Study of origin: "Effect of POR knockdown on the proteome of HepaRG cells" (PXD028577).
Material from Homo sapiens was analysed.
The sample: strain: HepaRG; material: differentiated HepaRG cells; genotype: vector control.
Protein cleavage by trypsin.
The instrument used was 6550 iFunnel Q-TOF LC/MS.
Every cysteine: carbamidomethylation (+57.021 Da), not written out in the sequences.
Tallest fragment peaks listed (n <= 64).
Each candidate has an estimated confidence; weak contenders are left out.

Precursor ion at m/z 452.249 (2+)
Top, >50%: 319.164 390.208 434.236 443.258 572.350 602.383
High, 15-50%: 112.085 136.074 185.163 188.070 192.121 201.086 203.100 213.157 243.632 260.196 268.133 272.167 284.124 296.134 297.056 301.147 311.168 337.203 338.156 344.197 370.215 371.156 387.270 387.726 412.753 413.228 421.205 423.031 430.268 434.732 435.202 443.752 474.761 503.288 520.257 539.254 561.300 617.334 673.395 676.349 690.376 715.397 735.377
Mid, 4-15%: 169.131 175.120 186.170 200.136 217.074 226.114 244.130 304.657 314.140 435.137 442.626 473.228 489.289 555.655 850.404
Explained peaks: y1 at 175.12; a2 at 203.10; y6++ at 337.20; b4-H2O at 371.16; y3 at 387.27; y7++ at 387.73; y5 at 572.35; y6 at 673.40
ID: (ac)-STTGQVIR (90%)
Molecular formula: C37H66N12O14 | Bonds covered: 5 of 7 | Protein match: Alcohol dehydrogenase 6 (ADH6, P28332) | Protein positions: 2-9 | Precursor neutral mass: 902.483 Da